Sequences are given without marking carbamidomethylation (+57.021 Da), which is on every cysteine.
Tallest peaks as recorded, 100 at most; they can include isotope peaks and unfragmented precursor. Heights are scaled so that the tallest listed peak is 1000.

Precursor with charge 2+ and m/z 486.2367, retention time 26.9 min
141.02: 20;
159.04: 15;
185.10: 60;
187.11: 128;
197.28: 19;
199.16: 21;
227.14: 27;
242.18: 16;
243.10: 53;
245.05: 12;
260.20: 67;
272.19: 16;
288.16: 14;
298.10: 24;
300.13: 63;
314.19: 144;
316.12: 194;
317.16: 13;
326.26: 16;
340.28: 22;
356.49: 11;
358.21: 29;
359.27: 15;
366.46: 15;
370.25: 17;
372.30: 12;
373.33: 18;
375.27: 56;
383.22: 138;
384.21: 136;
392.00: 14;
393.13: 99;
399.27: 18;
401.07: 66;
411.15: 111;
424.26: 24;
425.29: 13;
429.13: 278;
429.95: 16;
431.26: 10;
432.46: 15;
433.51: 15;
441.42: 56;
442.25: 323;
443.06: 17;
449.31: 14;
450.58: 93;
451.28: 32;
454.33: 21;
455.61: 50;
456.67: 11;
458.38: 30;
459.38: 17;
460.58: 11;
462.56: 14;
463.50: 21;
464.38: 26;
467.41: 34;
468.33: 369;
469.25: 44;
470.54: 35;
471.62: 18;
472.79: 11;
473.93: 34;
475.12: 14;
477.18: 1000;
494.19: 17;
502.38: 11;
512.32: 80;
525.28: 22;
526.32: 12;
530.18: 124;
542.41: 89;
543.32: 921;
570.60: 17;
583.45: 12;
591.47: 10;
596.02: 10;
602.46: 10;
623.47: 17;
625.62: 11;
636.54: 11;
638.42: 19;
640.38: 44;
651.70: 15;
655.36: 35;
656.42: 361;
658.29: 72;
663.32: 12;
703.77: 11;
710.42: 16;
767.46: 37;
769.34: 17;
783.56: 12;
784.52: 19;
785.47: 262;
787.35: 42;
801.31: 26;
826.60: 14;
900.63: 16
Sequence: ADELTQER(+10.01) (almost certain)
PTMs: a heavy SILAC label on R8 | Formula: C32[13C]6H64N8[15N]4O17 | Explained intensity: 65% | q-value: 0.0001 | Protein: Nucleoid-associated protein NWMN_0443 (NWMN_0443, A6QED3) | Taxon: Staphylococcus aureus | Measured neutral mass: 970.459 Da | Stretches of unproven order: A1-D2
Assigned peaks: parent-H2O++ at 477.18, y4+ at 543.32, y5+ at 656.42, y3+ at 442.25, b4+ at 429.13, y6+ at 785.47, b3+ at 316.12, y2+ at 314.19, b2+ at 187.11, b5+ at 530.18, b4-H2O+ at 411.15, y6++ at 393.13, b5-H2O+ at 512.32, b6+ at 658.29, y1+ at 185.10, b6-H2O+ at 640.38, b7+ at 787.35, y6-H2O+ at 767.46, b3-H2O+ at 298.10, y3-H2O+ at 424.26, y4-H2O+ at 525.28, y3+ 13C at 443.06, b4+ 13C at 429.95

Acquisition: Source species: Staphylococcus aureus subsp. aureus str. Newman. enzyme=trypsin. The fragments were produced by CID. Fragment m/z values are accurate only to about 0.5.